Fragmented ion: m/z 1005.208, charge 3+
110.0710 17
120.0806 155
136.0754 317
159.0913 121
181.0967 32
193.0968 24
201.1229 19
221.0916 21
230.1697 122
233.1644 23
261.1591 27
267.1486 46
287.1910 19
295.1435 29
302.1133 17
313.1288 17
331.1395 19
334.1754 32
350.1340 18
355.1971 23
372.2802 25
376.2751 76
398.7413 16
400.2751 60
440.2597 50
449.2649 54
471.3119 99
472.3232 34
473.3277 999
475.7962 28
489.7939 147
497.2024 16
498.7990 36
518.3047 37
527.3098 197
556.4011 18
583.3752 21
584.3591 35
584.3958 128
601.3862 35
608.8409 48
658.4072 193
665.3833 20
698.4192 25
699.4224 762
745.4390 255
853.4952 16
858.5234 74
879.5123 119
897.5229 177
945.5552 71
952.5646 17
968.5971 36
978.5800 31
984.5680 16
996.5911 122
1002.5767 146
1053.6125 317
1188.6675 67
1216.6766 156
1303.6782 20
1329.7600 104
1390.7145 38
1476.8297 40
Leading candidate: (tmt)-GIALDPTVGYLFFSDWGSLSGQPK(tmt) (near certain, 99%)
Chemical formula: C136[13C]8H215N29[15N]2O39 | Calculated monoisotopic mass: 3012.6003 Da | Share of listed intensity explained: 86% | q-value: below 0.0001 | Protein's organism: Mus musculus | Neutral mass: 3012.602 Da
Peak identities:
ion	m/z
y1	376.2751
y2	473.3277
y3	601.3862
y4	658.4072
y5	745.4390
y6	858.5234
y7	945.5552
y8	1002.5767
y10	1303.6782
y11	1390.7145
b1	287.1910
b2	400.2751
b3	471.3119
b4	584.3958
b5	699.4224
b7	897.5229
b8	996.5911
b9	1053.6125
b10	1216.6766
b11	1329.7600
b12	1476.8297
y3-H2O	583.3752
y3-NH3	584.3591
y8-H2O	984.5680
b7-H2O	879.5123
b8-H2O	978.5800
a2	372.2802
a4	556.4011
a8	968.5971
internal GY-CO	193.0968
internal TV	201.1229
internal GY	221.0916
internal LF-CO	233.1644
internal LF	261.1591
internal FF-CO	267.1486
internal FF	295.1435
internal DW	302.1133
internal WGS-H2O	313.1288
internal WGS	331.1395
internal GYL	334.1754
internal FSD	350.1340
internal PTVG	355.1971
internal FFSD	497.2024
imm. F	120.0806
imm. Y	136.0754
imm. W	159.0913
cleaved tag	230.1697

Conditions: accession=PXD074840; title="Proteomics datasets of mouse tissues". The sample was prepared from Mus musculus. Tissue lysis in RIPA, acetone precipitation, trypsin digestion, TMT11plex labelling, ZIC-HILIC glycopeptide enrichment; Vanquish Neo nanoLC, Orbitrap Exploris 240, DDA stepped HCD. Digestion protease: trypsin. The instrument was Orbitrap Exploris 240, and the fragmentation method was HCD.